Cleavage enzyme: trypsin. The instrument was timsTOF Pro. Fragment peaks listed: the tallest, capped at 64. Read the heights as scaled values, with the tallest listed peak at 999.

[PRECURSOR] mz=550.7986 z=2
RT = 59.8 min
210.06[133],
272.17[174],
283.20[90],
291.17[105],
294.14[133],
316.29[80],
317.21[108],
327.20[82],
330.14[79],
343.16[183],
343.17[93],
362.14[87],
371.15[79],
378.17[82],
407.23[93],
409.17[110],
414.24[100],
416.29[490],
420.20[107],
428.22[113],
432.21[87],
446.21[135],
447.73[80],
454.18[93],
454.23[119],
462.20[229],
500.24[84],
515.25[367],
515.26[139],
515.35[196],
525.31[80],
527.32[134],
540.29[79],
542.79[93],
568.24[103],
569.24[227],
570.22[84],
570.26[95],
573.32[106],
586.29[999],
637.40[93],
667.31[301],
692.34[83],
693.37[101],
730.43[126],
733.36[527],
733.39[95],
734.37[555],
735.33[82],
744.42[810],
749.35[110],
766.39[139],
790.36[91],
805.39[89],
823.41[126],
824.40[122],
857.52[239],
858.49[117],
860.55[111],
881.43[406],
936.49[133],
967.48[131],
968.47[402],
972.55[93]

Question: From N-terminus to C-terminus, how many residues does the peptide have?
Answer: Peptide length = 10 residues.

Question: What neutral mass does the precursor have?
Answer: 1099.583 Da, where the mass equals 2 times (m/z − 1.00728).

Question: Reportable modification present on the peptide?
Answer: Modifications to report: none.

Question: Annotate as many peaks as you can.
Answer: y_7 744.42 | y_4 416.29 | b_6-H2O 667.31 | y_8 857.52 | y_5 515.35 | internal IDN 343.16 | b_7-H2O 766.39 | b_9-H2O 936.49 | b_8-H2O 823.41 | internal DNVV 428.22 | y_3 317.21 | b_5-H2O 568.24 | b_4-H2O 454.18 | y_9 972.55

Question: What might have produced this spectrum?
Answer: QDIDNVVGLK
Confidence: almost certain, 99%

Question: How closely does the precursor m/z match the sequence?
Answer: The m/z calculates to 550.8009, so the error is -4.3 ppm.

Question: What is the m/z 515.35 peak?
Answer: It is y_5 at m/z 515.35: the last 5 residues (VVGLK), charge 1+.

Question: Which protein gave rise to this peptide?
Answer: Meiotically up-regulated gene 61 protein (mug61, O13712), residues 626 to 635.